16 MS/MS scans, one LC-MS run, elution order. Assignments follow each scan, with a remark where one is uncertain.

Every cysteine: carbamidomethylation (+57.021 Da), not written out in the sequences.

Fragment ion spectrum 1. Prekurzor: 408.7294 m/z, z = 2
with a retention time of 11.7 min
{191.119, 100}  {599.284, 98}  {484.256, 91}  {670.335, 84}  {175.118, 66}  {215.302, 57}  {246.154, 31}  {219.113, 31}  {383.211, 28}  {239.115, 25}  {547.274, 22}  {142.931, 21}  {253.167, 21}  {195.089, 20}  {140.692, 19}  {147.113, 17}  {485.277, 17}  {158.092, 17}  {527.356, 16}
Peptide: unidentified

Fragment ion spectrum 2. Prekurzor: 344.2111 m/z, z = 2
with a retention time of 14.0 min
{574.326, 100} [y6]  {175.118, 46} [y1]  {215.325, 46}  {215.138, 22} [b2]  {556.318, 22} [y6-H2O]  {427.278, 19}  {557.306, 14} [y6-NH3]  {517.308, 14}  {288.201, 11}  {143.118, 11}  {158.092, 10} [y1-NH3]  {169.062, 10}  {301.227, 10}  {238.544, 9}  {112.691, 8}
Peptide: LTAVAGR
Match confidence: long shot

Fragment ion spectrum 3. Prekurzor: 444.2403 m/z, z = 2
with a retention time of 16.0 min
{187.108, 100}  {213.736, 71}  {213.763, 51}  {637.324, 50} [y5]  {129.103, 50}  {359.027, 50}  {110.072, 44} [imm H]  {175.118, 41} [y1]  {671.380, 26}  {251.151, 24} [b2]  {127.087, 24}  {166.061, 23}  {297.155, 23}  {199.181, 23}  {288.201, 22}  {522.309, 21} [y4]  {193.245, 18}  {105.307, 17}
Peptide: LHDAIYR
Match confidence: toss-up

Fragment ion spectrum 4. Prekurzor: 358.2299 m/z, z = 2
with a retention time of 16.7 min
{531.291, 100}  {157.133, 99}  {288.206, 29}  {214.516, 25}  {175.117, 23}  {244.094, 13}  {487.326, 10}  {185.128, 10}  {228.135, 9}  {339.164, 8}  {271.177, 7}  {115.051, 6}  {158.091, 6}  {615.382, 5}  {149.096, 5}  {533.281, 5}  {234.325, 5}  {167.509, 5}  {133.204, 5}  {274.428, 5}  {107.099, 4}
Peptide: no peptide assigned

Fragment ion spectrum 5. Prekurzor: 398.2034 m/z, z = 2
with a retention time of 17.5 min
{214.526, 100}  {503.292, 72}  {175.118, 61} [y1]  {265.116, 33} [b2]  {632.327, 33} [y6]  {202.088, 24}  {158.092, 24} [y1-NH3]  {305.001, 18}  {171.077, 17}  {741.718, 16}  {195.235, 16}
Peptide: YTSPTAR
Match confidence: toss-up

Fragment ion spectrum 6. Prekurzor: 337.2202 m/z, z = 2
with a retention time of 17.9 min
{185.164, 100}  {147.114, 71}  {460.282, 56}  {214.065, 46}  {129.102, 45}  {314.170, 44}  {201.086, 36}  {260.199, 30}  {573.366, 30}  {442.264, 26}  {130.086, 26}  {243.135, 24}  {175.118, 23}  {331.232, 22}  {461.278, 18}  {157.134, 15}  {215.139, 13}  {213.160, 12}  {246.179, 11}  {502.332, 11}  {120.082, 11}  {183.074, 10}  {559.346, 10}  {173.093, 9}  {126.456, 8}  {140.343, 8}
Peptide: none found

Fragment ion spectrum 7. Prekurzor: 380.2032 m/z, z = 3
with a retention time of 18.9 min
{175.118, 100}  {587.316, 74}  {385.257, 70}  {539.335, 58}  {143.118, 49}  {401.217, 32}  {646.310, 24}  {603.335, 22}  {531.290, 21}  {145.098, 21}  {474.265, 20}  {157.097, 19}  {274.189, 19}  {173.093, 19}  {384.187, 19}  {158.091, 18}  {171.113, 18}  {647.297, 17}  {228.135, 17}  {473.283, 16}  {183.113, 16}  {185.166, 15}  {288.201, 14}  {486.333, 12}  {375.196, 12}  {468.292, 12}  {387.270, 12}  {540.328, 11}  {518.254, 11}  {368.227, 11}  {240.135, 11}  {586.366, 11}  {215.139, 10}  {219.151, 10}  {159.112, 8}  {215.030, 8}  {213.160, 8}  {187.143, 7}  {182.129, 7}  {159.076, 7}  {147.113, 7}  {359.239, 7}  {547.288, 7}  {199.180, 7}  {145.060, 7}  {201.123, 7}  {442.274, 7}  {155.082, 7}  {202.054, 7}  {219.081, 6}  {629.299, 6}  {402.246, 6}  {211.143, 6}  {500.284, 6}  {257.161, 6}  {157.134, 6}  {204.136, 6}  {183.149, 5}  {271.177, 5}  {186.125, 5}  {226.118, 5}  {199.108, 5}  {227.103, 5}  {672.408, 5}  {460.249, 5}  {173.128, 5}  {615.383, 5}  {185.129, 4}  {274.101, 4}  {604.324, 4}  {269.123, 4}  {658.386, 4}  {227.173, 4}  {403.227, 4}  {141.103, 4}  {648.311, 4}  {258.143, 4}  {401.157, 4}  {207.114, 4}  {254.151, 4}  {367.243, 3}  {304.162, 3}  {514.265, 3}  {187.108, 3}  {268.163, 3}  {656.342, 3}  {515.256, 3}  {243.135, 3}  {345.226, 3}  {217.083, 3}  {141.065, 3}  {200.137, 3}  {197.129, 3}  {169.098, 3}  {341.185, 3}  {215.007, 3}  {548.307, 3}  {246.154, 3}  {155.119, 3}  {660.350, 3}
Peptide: unidentified

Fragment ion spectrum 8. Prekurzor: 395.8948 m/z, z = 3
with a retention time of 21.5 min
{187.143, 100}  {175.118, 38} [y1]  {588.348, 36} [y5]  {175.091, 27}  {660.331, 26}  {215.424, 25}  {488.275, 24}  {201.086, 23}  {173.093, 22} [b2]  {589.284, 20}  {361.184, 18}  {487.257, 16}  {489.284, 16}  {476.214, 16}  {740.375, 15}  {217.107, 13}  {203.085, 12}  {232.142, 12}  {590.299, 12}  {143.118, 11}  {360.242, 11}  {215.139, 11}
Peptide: TAATRPTSKPR
Match confidence: long shot
Other possibilities: TLTLNRPQSR, long shot
More than one sequence is compatible with the scan.

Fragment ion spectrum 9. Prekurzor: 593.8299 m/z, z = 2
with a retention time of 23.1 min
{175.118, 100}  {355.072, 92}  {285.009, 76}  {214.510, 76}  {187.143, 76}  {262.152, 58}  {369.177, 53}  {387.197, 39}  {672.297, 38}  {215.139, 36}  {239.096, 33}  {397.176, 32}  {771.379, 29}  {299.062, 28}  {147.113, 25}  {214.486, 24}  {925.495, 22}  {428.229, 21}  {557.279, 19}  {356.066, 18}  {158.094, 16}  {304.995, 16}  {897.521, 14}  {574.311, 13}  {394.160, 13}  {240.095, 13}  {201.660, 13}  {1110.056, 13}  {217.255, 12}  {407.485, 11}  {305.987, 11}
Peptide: not identified

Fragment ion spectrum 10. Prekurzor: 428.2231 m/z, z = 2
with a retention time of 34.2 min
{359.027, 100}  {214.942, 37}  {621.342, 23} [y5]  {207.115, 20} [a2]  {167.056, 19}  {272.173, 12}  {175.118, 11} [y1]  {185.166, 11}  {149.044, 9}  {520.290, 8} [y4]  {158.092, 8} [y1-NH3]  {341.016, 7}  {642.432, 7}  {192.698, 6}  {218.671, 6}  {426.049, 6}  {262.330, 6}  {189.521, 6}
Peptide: AYTTLMR
Match confidence: likely

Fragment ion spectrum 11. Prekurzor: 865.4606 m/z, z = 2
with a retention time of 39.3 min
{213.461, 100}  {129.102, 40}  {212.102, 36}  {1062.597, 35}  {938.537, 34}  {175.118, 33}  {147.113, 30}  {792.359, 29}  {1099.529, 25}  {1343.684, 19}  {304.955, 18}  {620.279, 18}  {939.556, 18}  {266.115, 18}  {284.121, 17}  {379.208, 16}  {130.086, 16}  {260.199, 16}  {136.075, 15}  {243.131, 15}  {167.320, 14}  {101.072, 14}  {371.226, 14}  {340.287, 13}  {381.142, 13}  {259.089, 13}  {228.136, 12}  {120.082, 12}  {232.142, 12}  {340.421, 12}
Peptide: no confident match

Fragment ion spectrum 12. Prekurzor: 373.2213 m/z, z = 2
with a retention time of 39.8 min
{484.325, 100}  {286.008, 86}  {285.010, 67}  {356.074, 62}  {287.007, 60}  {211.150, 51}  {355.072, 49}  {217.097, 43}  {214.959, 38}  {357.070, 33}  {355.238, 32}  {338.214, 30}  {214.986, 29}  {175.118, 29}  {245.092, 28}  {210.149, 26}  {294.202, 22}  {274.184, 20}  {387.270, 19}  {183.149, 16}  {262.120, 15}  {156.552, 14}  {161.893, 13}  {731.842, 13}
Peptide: no confident match

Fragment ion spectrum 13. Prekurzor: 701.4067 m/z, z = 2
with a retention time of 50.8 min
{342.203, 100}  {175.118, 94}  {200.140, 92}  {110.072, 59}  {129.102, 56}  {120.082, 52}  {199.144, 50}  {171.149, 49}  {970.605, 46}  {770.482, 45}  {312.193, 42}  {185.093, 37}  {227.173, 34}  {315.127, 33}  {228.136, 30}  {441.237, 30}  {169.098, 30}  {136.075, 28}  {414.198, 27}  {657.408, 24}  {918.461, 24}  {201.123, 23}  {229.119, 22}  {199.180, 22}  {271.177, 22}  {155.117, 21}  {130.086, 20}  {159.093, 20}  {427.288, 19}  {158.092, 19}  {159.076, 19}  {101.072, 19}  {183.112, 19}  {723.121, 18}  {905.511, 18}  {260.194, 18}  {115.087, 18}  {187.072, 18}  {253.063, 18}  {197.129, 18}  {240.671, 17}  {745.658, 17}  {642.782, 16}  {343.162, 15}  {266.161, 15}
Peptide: no peptide assigned

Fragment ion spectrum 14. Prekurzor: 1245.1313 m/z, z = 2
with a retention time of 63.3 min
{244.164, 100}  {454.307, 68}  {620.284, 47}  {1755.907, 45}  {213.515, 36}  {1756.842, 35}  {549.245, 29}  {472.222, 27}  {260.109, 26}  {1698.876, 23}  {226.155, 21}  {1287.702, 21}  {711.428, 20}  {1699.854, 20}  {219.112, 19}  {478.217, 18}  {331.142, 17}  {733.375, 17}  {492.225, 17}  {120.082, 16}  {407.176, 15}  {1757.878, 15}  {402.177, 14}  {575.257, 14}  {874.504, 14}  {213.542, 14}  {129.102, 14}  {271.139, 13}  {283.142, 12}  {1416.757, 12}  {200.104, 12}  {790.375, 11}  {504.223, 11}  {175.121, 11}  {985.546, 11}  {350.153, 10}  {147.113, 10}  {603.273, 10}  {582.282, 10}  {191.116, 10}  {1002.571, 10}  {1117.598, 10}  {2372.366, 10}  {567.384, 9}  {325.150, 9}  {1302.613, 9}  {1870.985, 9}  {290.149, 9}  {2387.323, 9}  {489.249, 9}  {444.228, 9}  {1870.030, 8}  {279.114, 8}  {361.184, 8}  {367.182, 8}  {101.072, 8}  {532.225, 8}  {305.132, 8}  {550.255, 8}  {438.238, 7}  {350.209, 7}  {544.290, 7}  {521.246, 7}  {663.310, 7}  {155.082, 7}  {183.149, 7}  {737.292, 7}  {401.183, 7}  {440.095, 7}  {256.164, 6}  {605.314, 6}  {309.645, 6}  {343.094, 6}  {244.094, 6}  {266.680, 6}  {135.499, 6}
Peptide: no confident match

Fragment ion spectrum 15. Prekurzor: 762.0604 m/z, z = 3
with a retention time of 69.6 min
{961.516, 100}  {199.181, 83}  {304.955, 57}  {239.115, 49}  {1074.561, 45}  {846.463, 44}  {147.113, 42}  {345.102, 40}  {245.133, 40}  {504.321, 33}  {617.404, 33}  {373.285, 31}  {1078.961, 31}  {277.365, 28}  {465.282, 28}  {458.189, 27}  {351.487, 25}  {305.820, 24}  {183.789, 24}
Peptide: not identified

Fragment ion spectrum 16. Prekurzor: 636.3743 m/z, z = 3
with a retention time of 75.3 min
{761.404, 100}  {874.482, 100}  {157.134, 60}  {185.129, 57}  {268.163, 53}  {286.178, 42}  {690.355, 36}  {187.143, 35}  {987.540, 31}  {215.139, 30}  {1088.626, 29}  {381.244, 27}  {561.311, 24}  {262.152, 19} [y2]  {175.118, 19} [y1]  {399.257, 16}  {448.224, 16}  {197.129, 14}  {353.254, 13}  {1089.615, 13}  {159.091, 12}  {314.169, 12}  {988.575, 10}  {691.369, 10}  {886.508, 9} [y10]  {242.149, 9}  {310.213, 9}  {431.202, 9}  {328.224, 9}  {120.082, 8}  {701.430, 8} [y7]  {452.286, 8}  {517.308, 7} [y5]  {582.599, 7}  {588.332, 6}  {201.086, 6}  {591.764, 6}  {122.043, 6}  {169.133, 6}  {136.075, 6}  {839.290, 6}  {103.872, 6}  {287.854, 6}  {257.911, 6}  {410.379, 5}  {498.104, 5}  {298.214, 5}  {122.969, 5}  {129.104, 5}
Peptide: IGVPSALALGAAGGALAALASR
Match confidence: toss-up
Apparently also in the isolation window: ALTLLAELWSR (2+), giving 185.129 b2; 399.257 b4; 561.311 y4; 690.355 y5; 874.482 y7

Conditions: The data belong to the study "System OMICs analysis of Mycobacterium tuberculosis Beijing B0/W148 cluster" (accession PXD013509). Origin (species): Mycobacterium tuberculosis. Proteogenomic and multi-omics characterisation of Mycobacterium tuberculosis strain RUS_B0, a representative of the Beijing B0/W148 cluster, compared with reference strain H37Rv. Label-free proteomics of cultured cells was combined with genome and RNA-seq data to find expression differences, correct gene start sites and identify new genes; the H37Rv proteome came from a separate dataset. Cells grown statically in Middlebrook 7H9 with OADC, bead-beating lysis, SDS/DTT, 1D SDS-PAGE, in-gel trypsin digestion (fractionated or total load), C18 cleanup; nano-LC C18 with Q Exactive HF, data-dependent top-25 HCD. Experimental condition: material: cells; medium: Middlebrook 7H9 with OADC; extract: whole-cell lysate, in-gel trypsin digest. Digestion was done with trypsin.